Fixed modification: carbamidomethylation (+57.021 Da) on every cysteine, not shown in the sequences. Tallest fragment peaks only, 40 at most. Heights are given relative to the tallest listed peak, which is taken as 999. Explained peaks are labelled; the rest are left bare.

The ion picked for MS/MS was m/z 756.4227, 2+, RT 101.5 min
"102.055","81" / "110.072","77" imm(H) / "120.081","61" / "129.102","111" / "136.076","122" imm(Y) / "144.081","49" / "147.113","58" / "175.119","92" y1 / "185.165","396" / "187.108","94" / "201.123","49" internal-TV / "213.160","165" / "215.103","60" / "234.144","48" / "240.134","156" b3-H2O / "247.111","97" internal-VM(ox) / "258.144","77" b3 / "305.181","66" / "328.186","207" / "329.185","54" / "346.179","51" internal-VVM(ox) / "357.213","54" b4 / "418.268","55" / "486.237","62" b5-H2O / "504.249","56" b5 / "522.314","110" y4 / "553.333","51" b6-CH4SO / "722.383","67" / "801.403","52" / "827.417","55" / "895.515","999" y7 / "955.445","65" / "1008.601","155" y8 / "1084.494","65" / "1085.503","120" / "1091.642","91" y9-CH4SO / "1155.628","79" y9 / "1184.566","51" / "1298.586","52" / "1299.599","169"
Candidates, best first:
1. GTVVM(ox)IPIYPLHR (prob. 99%)
Modifications: oxidation on M5; Monoisotopic mass: 1510.8330 Da; Bonds covered: 6 of 12; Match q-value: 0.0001; Measured neutral mass: 1510.831 Da; Stretches of unproven order: G1-V3, P7-Y9, P10-H12
Probable co-eluting peptide: LVDVEEMNYLASK/2 at m/z 755.88, with y1 147.113, b2 213.160, y2 234.144, y3 305.181, b3 328.186, y4 418.268, y9 1084.494, y11 1298.586

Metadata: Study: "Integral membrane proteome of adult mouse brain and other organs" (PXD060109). Material from Mus musculus was analysed. Conditions of this sample: genotype: wild type; material: intestine; extract: integral membrane fraction (carbonate-extracted); time: adult. Proteins were proteolysed with trypsin.